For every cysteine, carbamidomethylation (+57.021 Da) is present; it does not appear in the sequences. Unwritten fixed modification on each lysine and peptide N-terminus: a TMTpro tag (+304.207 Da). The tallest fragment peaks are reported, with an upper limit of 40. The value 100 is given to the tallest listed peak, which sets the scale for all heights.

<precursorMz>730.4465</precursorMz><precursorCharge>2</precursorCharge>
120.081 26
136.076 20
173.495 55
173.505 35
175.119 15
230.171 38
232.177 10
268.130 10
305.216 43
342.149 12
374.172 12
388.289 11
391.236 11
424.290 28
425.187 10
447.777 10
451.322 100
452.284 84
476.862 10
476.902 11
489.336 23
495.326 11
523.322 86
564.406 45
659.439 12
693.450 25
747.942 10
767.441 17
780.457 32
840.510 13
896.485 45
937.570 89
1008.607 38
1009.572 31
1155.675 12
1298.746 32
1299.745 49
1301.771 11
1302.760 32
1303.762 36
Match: FAPFEIK (confidence 99%)
Modified residues: only the fixed ones | Formula: C59[13C]14H112N10[15N]4O16 | Error: +3.6 ppm | Bond coverage: 6 of 6 | Protein match: Chromatin assembly factor 1 subunit A (Chaf1a, Q9QWF0) | Taxon: Mus musculus | Precursor neutral mass: 1458.878 Da | Order not shown by the fragments: none
Peak annotations: 451.32 = y_1 | 937.57 = y_5 | 523.32 = b_2 | 452.28 = b_1 | 896.49 = b_5 | 564.41 = y_2 | 305.22 = whole tag | 1008.61 = y_6 | 1009.57 = b_6 | 424.29 = a_1 | 120.08 = immonium F | 693.45 = y_3 | 767.44 = b_4 | 840.51 = y_4 | 374.17 = int(PFE) | 495.33 = a_2

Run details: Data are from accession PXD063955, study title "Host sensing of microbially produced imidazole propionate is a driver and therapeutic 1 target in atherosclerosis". The sample derives from Mus musculus. Protein digestion was performed with trypsin. The instrument in this experiment was Orbitrap Fusion; ions were fragmented by HCD.